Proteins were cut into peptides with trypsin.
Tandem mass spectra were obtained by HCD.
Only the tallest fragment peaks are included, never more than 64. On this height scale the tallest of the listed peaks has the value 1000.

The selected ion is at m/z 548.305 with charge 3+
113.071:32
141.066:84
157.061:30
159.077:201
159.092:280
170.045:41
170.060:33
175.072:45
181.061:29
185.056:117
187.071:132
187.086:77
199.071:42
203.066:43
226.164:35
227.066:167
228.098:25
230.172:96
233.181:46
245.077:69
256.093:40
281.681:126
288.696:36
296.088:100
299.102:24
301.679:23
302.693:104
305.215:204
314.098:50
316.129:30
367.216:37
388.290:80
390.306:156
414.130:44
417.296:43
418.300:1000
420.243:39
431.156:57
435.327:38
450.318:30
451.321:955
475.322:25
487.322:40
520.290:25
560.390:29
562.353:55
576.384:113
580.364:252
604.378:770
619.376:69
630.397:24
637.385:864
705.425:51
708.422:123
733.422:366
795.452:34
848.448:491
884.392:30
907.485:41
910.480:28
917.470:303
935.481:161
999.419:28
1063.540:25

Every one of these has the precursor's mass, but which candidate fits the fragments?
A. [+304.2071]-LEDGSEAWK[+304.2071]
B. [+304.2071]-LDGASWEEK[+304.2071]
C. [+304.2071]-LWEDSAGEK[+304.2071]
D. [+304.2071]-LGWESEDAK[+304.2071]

C
Looking at matched b and y ions, we get 5 for A, 5 for B, 13 for C and 5 for D.

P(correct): 99%
Identified fragments: 141.066 -> int(SA-H2O), 159.077 -> int(SA), 159.092 -> imm. W, 175.072 -> int(DS-CO), 185.056 -> int(DS-H2O), 187.071 -> int(GE), 203.066 -> int(DS), 226.164 -> y1++, 227.066 -> int(ED-H2O), 245.077 -> int(ED), 281.681 -> y2-H2O++, 305.215 -> intact tag, 316.129 -> int(WE), 390.306 -> a1, 418.300 -> b1, 431.156 -> int(WED), 451.321 -> y1, 562.353 -> y2-H2O, 576.384 -> a2, 580.364 -> y2, 604.378 -> b2, 619.376 -> y3-H2O, 637.385 -> y3, 705.425 -> a3, 708.422 -> y4, 733.422 -> b3, 795.452 -> y5, 848.448 -> b4, 907.485 -> a5, 910.480 -> y6, 917.470 -> b5-H2O, 935.481 -> b5, 1063.540 -> b7